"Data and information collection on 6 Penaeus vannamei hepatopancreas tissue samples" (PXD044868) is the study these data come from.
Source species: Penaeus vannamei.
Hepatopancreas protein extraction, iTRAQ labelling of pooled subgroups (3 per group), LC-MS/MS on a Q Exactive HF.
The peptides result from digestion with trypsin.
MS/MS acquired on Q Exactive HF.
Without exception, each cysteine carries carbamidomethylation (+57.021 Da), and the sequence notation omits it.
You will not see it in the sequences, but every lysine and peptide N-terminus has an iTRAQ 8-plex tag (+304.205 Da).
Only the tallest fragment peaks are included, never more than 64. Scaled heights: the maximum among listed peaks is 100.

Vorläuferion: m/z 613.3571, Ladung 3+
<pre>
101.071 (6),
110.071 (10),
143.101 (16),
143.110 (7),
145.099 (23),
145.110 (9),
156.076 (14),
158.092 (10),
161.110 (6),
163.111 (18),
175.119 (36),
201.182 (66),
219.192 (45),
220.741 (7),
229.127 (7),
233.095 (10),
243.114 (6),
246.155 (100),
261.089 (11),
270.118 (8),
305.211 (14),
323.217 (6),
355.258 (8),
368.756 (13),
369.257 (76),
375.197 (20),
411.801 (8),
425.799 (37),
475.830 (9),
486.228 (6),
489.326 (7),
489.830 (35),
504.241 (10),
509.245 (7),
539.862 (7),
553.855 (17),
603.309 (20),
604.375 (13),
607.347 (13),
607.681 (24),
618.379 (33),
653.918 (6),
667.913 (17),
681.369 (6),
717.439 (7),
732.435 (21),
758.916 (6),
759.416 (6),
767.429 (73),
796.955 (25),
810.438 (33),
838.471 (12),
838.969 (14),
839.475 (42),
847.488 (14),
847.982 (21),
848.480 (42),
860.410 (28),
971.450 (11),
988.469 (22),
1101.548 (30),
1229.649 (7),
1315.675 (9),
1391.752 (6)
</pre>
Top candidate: KLQQEVEEAR [confident, 99%]
Mods: only the fixed ones; Molecular formula: C65[13C]14H136N22[15N]2O25; Bond coverage: 9 of 9; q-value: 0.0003; Protein match: Moesin/ezrin/radixin homolog 1 (C7M84_016573, A0A3R7PAT7); Measured neutral mass: 1837.049 Da; Stretches of unproven order: none
Explained peaks: 175.119 = y1, 246.155 = y2, 375.197 = y3, 504.241 = y4, 603.309 = y5, 860.410 = y7, 988.469 = y8, 1101.548 = y9, 369.257 = b1^2+, 425.799 = b2^2+, 489.830 = b3^2+, 553.855 = b4^2+, 618.379 = b5^2+, 667.913 = b6^2+, 732.435 = b7^2+, 796.955 = b8^2+, 158.092 = y1-NH3, 229.127 = y2-NH3, 486.228 = y4-H2O, 971.450 = y8-NH3, 607.347 = precursor-H2O^3+, 607.681 = precursor-NH3^3+, 101.071 = Imm-Q, 305.211 = whole tag